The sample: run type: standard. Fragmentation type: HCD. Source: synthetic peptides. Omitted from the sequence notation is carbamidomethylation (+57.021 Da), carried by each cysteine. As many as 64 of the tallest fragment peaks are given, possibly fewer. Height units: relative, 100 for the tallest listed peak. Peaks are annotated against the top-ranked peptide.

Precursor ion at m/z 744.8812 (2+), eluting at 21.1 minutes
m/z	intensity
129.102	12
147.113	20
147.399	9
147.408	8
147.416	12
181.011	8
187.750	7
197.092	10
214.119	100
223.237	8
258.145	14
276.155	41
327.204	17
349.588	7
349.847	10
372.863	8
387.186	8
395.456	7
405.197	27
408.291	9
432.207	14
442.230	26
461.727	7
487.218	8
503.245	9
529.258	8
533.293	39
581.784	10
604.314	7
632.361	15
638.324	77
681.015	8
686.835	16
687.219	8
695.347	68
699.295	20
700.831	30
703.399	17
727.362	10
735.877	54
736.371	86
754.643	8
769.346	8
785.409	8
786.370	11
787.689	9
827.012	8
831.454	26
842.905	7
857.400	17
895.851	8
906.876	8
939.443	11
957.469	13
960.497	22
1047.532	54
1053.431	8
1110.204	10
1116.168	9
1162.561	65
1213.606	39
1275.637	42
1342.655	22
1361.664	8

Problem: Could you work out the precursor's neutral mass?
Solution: 1487.748 Da, obtained as 2 × (m/z − 1.00728).

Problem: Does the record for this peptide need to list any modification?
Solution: Modifications to report: none.

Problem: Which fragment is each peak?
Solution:
147.11  y1
276.16  y2
405.20  y3
533.29  y4
632.36  y5
703.40  y6
831.45  y7
960.50  y8
1047.53  y9
1162.56  y10
581.78  y10++
1275.64  y11
638.32  y11++
695.35  y12++
214.12  b2
327.20  b3
442.23  b4
529.26  b5
786.37  b7
857.40  b8
1213.61  b11
1342.66  b12
129.10  y1-H2O
258.15  y2-H2O
387.19  y3-H2O
686.84  y12-NH3++
197.09  b2-NH3
939.44  b9-NH3
735.88  parent-H2O++
736.37  parent-NH3++

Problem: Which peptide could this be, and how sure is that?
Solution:
1) VNLDSEQAVKEEK: 0.99

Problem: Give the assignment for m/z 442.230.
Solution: The peak at m/z 442.230 is assigned to b4, which represents the first 4 residues (VNLD), charge 1+.

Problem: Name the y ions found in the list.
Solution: y1, y2, y3, y4, y5, y6, y7, y8, y9, y10, y11 and y12.

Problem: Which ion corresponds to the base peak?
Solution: m/z 214.119, ion b2, the first 2 residues (VN), charge 1+.